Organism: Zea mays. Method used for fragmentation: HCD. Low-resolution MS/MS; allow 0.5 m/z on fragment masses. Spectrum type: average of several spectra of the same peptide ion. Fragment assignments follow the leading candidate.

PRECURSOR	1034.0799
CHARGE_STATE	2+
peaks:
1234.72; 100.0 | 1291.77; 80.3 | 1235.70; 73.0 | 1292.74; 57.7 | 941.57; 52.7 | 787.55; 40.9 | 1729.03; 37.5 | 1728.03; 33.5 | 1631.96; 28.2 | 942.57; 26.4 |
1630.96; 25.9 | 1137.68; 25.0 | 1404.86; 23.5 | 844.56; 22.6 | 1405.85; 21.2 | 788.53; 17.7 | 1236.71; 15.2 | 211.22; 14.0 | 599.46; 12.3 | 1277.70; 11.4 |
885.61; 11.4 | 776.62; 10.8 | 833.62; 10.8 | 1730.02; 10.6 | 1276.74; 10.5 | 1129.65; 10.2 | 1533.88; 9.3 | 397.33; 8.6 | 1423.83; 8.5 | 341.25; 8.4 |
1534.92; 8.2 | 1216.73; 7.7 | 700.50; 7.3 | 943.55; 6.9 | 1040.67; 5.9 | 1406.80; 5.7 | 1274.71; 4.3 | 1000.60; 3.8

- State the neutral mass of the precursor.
  Taking the proton mass 1.00728 off the m/z and then multiplying by 2 gives 2066.145 Da.

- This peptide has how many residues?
  20 residues long.

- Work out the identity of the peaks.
  y5: 599.46
y6: 700.50
y7: 787.55
y9: 941.57
y10: 1040.67
y11: 1137.68
y12: 1234.72
y13: 1291.77
y14: 1404.86
y15: 1533.88
y16: 1630.96
y17: 1728.03
b7: 776.62
b8: 833.62
y12-H2O: 1216.73
y13-NH3: 1274.71
y7 isotope: 788.53
y9 isotope: 942.57
y12 isotope: 1235.70
y13 isotope: 1292.74
y14 isotope: 1405.85
y15 isotope: 1534.92
y16 isotope: 1631.96
y17 isotope: 1729.03

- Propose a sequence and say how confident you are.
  {"IIIPPELGPPVGPSTFFSAK": "99%"}

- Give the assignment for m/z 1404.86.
  The annotation at m/z 1404.86 is y14, which stands for the last 14 residues (LGPPVGPSTFFSAK), charge 1+.

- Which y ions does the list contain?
  y5, y6, y7, y9, y10, y11, y12, y13, y14, y15, y16 and y17.

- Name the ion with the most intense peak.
  The signal at m/z 1234.72 is annotated y12: the last 12 residues (PPVGPSTFFSAK), charge 1+.

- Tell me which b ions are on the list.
  b7 and b8.